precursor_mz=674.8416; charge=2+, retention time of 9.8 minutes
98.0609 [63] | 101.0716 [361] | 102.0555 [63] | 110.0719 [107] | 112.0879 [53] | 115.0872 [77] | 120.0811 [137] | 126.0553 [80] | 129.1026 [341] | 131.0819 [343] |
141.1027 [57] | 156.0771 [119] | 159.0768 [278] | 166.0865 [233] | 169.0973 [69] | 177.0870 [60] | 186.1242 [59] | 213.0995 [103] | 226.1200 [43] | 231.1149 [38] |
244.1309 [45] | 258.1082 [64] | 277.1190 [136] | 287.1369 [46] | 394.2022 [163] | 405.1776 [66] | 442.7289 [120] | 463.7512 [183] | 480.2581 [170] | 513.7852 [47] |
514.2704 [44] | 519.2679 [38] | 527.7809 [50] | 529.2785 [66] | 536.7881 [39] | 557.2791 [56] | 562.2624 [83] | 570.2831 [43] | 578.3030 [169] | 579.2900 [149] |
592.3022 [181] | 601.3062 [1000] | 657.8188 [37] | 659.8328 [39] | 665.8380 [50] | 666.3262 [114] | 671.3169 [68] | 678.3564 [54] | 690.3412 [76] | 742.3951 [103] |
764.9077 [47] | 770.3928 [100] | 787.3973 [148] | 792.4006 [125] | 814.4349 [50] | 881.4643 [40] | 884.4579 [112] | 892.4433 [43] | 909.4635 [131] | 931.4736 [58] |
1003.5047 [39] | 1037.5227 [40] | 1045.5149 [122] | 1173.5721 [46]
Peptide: SAQNRNVRQEF
Estimated probability: 99%
Mods: none
Backbone bonds with an ion: 8 of 10
From protein: Uncharacterized protein (NITMOv2_0954, A0A0K2G8V4)
Location: 103-113
Species: Nitrospira moscoviensis
Order taken from the database: S1-A2, N4-R5
Ion assignments: 101.0716 (Q immonium), 102.0555 (E immonium), 112.0879 (R-NH3 immonium), 120.0811 (F immonium), 131.0819 (a2), 159.0768 (b2), 166.0865 (y1), 277.1190 (y2-H2O), 287.1369 (b3), 405.1776 (y3-H2O), 463.7512 (b8^2), 519.2679 (b9-NH3^2), 527.7809 (b9^2), 557.2791 (b5), 562.2624 (y4-NH3), 579.2900 (y4), 592.3022 (b10^2), 665.8380 (p-H2O^2), 666.3262 (p-NH3^2), 671.3169 (b6), 678.3564 (y5), 742.3951 (a7), 770.3928 (b7), 792.4006 (y6), 909.4635 (b8-NH3), 931.4736 (y7-NH3), 1037.5227 (b9-NH3), 1045.5149 (y8-NH3), 1173.5721 (y9-NH3)

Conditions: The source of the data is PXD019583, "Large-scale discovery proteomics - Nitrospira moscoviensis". Derived from Nitrospira moscoviensis. Sample conditions: strain: M-1; genome: NZ_CP011801.1; material: cells; medium: NOB mineral salts medium with nitrite; setting: membrane bioreactor, steady state; extract: membrane protein fraction (DDM solubilised). The protein sample was treated with chymotrypsin for digestion. Instrument of acquisition: Q Exactive.